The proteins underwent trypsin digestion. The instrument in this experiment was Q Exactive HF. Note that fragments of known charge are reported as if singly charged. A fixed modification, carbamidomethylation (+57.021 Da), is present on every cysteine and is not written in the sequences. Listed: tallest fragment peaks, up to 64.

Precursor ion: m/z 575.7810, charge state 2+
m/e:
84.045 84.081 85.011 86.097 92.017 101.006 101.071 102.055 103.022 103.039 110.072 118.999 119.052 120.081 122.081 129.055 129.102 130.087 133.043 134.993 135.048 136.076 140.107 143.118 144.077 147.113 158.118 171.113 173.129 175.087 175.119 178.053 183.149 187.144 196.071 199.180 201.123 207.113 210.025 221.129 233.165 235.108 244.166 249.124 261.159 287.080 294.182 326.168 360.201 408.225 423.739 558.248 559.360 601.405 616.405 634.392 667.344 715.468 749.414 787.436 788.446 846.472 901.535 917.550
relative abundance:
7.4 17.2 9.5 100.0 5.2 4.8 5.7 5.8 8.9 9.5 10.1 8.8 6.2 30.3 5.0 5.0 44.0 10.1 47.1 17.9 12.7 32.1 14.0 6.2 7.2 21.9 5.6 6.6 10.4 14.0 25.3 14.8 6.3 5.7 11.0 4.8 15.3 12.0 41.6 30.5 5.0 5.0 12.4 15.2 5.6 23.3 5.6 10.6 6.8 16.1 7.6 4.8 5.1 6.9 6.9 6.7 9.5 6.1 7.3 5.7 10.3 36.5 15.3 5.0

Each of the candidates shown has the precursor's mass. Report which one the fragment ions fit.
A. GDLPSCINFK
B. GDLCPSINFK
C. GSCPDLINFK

C = GSCPDLINFK.

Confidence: very strong
Labelled peaks: 147.113: y1, 294.182: y2, 408.225: y3, 634.392: y5, 749.414: y6, 846.472: y7, 423.739: y7²⁺, 129.102: y1-H2O, 130.087: y1-NH3, 287.080: b3-H2O, 326.168: int(PDL), 84.081: imm. K-NH3, 86.097: imm. L/I, 120.081: imm. F, 133.043: imm. C(cam)